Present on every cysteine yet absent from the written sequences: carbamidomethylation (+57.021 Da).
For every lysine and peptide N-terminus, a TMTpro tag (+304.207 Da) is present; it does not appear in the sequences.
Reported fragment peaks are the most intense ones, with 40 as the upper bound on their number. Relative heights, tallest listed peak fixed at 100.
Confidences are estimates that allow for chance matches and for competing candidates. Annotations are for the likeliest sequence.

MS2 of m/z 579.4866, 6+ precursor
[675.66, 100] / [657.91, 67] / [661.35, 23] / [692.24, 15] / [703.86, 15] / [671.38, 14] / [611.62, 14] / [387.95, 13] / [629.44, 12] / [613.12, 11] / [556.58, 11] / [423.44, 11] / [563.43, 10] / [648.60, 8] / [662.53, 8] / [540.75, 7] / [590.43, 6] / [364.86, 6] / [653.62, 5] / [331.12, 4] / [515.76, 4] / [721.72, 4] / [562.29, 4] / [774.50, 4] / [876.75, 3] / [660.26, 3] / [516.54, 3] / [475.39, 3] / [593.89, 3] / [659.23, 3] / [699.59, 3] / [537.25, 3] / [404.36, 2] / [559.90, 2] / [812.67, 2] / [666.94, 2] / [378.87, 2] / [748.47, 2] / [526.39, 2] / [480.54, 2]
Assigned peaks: 556.58 = y7 2+ | 613.12 = y8 2+ +L | 692.24 = y10 2+ +SA | 748.47 = y11 2+ +L | 812.67 = y13 2+ +GA | 404.36 = b1 +V | 475.39 = b2 +A | 590.43 = b3 +D | 661.35 = b4 +A | 774.50 = b5 +L | 387.95 = b5 2+ | 423.44 = b6 2+ +A | 562.29 = a3 | 648.60 = b11 2+ or y9 2+ | 662.53 = b4 iso1
Matches:
* VADALANAAGHLDDLPGALSALSDLHAHK: high, 99%
PTMs: only the fixed ones | Molecular formula: C140[13C]14H249N39[15N]4O47 | Precursor mass error: -0.2 ppm | Matched intensity: 30% | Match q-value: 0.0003 | Precursor neutral mass: 3470.876 Da

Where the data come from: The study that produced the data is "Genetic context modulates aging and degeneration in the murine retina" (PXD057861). The analysed material came from Mus musculus. The sample: material: retina; mixed conditions: nine mouse strains at 4, 12 and 18 months, both sexes, plus pooled carrier channel. Peptides were produced with trypsin as the protease. Which instrument and fragmentation? Orbitrap Eclipse and CID. Fragments were measured at unit resolution, so match them within 0.5 m/z.